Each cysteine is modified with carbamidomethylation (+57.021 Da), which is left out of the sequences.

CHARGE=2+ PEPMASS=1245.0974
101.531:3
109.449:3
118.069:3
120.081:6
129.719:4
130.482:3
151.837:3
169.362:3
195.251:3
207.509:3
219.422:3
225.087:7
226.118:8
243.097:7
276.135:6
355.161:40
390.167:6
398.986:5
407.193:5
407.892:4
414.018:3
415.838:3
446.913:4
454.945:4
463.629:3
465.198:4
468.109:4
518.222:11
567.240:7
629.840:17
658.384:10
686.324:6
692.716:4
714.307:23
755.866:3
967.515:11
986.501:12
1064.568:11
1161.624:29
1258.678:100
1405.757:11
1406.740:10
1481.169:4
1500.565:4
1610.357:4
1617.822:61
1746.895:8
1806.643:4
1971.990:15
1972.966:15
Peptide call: [Acetyl]-EAFQPQEPDFPPPPPDLEQLR (prob. 99%)
Modified residues: acetylation on the N-terminus
Chemical formula: C114H165N27O36
Monoisotopic mass: 2488.1911 Da
Bonds covered: 11 of 20
Protein match: Vinculin (VCL, P18206)
Precursor neutral mass: 2488.180 Da
What each peak is:
mz,ion
658.384,y5
967.515,y8
1064.568,y9
1161.624,y10
1258.678,y11
629.840,y11 2+
1405.757,y12
1617.822,y14
1746.895,y15
1971.990,y17
986.501,y17 2+
243.097,b2
390.167,b3
518.222,b4
225.087,b2-H2O
226.118,int. QP
276.135,int. FQ
355.161,int. PQE
407.193,int. PPPD
567.240,int. PQEPD
714.307,int. PQEPDF
120.081,immonium F

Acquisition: The sample comes from Homo sapiens. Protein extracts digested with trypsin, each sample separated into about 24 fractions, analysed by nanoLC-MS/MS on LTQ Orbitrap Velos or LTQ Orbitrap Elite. Proteins were subjected to digestion with trypsin. Method used for fragmentation: HCD.